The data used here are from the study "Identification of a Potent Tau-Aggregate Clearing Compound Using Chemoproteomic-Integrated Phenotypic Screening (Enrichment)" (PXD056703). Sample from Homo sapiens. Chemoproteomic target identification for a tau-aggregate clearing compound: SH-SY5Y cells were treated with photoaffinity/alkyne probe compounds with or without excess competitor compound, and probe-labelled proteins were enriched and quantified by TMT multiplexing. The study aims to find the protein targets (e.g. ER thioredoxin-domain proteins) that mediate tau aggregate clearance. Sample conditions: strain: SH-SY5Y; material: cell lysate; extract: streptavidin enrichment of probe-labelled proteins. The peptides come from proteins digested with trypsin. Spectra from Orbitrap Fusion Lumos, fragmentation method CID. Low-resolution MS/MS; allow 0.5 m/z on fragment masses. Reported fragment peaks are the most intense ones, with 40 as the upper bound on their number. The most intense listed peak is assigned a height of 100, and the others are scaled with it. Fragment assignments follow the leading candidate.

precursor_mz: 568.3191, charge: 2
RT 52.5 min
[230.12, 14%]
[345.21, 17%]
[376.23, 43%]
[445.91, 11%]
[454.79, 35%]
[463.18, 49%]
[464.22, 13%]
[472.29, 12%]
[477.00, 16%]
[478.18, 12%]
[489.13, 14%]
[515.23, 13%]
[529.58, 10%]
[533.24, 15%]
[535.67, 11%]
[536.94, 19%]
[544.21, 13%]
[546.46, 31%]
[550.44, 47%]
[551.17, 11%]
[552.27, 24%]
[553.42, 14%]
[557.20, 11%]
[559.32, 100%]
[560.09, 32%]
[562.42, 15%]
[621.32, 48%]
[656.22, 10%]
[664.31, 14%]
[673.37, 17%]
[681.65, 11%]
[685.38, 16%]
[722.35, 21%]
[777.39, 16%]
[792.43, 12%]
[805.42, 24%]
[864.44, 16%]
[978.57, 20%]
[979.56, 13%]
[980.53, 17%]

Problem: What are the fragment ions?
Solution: y1 at 376.23, y2 at 463.18, y4 at 621.32, y5 at 722.35, y6++ at 454.79, b4 at 515.23, b6 at 673.37, b6-NH3 at 656.22, a5 at 544.21, precursor-H2O++ at 559.32, y2 M+1 at 464.22

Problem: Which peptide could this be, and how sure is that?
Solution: LNWTGTSK[TMT6plex]
Probability: 0.99
Runners-up: none in contention

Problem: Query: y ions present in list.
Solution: y1, y2, y4, y5 and y6.